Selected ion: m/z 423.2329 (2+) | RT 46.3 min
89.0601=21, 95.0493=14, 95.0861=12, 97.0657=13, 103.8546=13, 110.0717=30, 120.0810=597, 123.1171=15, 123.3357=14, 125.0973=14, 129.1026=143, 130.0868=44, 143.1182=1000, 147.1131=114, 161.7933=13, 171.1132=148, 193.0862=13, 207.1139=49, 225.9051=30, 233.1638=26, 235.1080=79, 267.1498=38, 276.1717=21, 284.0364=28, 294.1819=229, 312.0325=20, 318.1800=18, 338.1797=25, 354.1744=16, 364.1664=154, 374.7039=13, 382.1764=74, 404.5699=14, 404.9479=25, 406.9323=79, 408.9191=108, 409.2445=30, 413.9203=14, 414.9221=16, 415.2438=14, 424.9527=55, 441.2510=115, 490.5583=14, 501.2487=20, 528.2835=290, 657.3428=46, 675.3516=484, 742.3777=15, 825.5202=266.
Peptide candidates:
1) GLFSFFK (almost certain)
Modified residues: none; Calculated mass: 844.4483 Da; Intensity explained: 78%; Cleavages seen: 5 of 6; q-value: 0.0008; Precursor neutral mass: 844.451 Da
Marked peaks: 120.0810 = imm. F; 129.1026 = y1-H2O; 130.0868 = y1-NH3; 143.1182 = a2; 147.1131 = y1; 171.1132 = b2; 207.1139 = internal-FS-CO; 235.1080 = internal-FS; 276.1717 = y2-H2O; 294.1819 = y2; 318.1800 = b3; 338.1797 = y5++; 364.1664 = internal-FSF-H2O; 382.1764 = internal-FSF; 441.2510 = y3; 528.2835 = y4; 657.3428 = y5-H2O; 675.3516 = y5

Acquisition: The digestion used trypsin. Instrument: Q Exactive HF, HCD.